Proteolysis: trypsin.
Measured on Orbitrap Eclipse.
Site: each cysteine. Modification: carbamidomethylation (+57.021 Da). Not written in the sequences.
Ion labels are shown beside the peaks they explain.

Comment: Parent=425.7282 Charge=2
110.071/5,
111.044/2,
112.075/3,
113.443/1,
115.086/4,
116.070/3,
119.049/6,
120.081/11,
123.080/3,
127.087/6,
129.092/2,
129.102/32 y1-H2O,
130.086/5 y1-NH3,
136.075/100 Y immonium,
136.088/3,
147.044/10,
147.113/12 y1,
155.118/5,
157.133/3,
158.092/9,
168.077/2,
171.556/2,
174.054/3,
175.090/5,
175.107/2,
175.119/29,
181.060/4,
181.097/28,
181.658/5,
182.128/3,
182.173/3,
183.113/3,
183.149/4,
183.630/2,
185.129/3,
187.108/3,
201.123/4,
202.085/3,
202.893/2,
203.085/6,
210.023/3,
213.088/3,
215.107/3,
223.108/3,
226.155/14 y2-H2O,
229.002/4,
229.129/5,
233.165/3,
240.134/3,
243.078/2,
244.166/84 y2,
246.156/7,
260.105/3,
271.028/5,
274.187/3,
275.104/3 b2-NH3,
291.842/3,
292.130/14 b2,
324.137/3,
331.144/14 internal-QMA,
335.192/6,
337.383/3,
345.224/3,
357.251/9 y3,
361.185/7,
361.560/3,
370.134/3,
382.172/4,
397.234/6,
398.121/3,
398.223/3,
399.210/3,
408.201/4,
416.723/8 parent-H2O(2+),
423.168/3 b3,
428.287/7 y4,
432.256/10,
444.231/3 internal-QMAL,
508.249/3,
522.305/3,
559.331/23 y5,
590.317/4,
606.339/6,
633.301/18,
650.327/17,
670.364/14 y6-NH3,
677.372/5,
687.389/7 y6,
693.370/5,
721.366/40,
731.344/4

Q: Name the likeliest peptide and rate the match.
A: YQMALPK
Reliability: 99%

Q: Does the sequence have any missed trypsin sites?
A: None present.

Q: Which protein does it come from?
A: ESX-1 secretion system protein EccE1 (eccE1, P9WJE9), residues 456 to 462.